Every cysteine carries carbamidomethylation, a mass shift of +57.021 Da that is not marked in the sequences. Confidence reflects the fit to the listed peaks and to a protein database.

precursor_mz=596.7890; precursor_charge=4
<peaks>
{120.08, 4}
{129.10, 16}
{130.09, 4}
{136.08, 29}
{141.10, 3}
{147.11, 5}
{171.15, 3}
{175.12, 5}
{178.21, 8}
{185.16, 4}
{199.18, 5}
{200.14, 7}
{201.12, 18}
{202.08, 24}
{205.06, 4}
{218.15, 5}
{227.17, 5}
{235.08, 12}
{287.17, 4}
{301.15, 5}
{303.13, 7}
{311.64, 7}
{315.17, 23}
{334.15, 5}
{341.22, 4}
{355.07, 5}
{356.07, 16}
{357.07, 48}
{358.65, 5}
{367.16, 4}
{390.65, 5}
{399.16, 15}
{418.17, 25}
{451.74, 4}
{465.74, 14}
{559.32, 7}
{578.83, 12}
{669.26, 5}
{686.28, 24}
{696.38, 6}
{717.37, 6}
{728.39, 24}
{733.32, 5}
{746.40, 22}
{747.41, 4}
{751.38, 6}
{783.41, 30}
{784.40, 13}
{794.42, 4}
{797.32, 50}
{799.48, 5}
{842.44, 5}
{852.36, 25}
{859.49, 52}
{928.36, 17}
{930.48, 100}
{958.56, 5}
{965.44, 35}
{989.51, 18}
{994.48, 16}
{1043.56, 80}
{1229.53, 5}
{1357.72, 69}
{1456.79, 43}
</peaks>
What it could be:
- YKDDM[Oxidation]QMVSNIIFSHNQVAK (very strong, 99%)
Chemical formula: C103H162N28O33S2
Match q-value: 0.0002
Source protein: Acetyl-CoA carboxylase isoform X1 (LOC113498903, A0A7E5W2N9)
Residues: 1045-1064
Ions assigned: [(120.08, "F immonium"), (129.10, "y1-H2O"), (130.09, "y1-NH3"), (136.08, "Y immonium"), (147.11, "y1"), (199.18, "int(II-CO)"), (200.14, "y2-H2O"), (201.12, "y2-NH3"), (202.08, "int(SN)"), (218.15, "y2"), (227.17, "int(II)"), (301.15, "int(VSN)"), (315.17, "int(SNI)"), (341.22, "int(NII)"), (390.65, "b6-NH3^2"), (399.16, "b6^2"), (465.74, "y8^2"), (559.32, "y5"), (578.83, "y10^2"), (669.26, "b5"), (696.38, "y6"), (733.32, "b6-CH4SO"), (783.41, "y7"), (794.42, "y14^2"), (797.32, "b6"), (928.36, "b7"), (930.48, "y8"), (1043.56, "y9"), (1357.72, "y12"), (1456.79, "y13")]

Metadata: The study covers Spodoptera frugiperda and Trichoplusia ni. The sample: strain: High Five; material: cells; extract: tryptic peptides, high pH reversed-phase prefractionated; method: MaxQuant Andromeda peak list, HCD FTMS. The sample was digested using trypsin. The peak lists were processed by MaxQuant, which moves fragments of known charge to their 1+ m/z.